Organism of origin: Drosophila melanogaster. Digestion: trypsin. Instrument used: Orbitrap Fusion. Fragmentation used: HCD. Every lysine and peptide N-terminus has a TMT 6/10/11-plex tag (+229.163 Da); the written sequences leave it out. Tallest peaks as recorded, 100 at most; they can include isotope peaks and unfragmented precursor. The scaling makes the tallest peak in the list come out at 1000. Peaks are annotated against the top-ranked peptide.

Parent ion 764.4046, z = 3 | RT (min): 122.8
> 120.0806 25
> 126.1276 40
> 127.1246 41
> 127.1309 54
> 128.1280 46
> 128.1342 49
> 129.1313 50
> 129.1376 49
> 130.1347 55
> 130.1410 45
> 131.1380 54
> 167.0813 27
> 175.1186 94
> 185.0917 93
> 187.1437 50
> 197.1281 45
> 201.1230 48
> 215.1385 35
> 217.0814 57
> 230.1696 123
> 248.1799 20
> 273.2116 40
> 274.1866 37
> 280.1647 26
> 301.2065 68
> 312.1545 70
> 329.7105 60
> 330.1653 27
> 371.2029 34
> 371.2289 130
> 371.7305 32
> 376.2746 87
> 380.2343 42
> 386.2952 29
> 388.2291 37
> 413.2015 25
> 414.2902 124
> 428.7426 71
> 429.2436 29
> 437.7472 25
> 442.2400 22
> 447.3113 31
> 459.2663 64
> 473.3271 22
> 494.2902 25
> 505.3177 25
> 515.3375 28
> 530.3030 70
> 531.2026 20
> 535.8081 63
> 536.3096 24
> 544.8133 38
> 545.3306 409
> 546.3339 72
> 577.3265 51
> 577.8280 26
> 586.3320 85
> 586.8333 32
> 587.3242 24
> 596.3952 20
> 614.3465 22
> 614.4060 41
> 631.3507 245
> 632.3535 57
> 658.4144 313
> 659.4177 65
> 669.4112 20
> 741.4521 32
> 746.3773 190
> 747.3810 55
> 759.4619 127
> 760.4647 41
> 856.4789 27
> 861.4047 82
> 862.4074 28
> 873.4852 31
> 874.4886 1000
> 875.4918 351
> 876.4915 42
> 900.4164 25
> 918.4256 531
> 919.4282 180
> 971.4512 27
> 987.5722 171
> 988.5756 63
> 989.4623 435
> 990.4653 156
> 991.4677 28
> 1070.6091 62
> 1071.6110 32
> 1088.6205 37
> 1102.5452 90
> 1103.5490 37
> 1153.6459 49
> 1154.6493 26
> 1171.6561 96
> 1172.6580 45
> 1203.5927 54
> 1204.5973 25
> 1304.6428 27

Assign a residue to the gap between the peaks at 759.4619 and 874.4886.
The step is 115.0267; aspartate (D) has residue mass 115.0269 and matches it.

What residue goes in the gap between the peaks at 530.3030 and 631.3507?
Taking the difference yields 101.0477, in agreement with threonine (T), residue mass 101.0477.

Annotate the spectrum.
| m/z | ion |
|---|---|
| 175.1186 | y1 |
| 274.1866 | y2 |
| 388.2291 | y3 |
| 459.2663 | y4 |
| 530.3030 | y5 |
| 631.3507 | y6 |
| 746.3773 | y7 |
| 861.4047 | y8 |
| 918.4256 | y9 |
| 989.4623 | y10 |
| 1102.5452 | y11 |
| 1203.5927 | y12 |
| 1304.6428 | y13 |
| 301.2065 | b1 |
| 414.2902 | b2 |
| 545.3306 | b3 |
| 658.4144 | b4 |
| 759.4619 | b5 |
| 874.4886 | b6 |
| 987.5722 | b7 |
| 1088.6205 | b8 |
| 371.2029 | y3-NH3 |
| 442.2400 | y4-NH3 |
| 900.4164 | y9-H2O |
| 971.4512 | y10-H2O |
| 741.4521 | b5-H2O |
| 856.4789 | b6-H2O |
| 1070.6091 | b8-H2O |
| 1171.6561 | b9-H2O |
| 273.2116 | a1 |
| 386.2952 | a2 |
| 187.1437 | int. LT-CO |
| 197.1281 | int. LT-H2O |
| 215.1385 | int. LT |
| 217.0814 | int. TD |
| 312.1545 | int. LTD-H2O |
| 330.1653 | int. LTD |
| 230.1696 | whole tag |
| 126.1276 | reporter |
| 127.1246 | reporter |
| 127.1309 | reporter |
| 128.1280 | reporter |
| 128.1342 | reporter |
| 129.1313 | reporter |
| 129.1376 | reporter |
| 130.1347 | reporter |
| 130.1410 | reporter |
| 131.1380 | reporter |
| 546.3339 | b3 13C |
| 632.3535 | y6 13C |
| 659.4177 | b4 13C |
| 747.3810 | y7 13C |
| 760.4647 | b5 13C |
| 862.4074 | y8 13C |
| 875.4918 | b6 13C |
| 876.4915 | b6 13C2 |
| 919.4282 | y9 13C |
| 988.5756 | b7 13C |
| 990.4653 | y10 13C |
| 991.4677 | y10 13C2 |
| 1071.6110 | b8-H2O 13C |
| 1103.5490 | y11 13C |
| 1172.6580 | b9-H2O 13C |
| 1204.5973 | y12 13C |

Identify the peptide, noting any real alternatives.
#1 ALMLTDLTTLAGDDTAANVR, high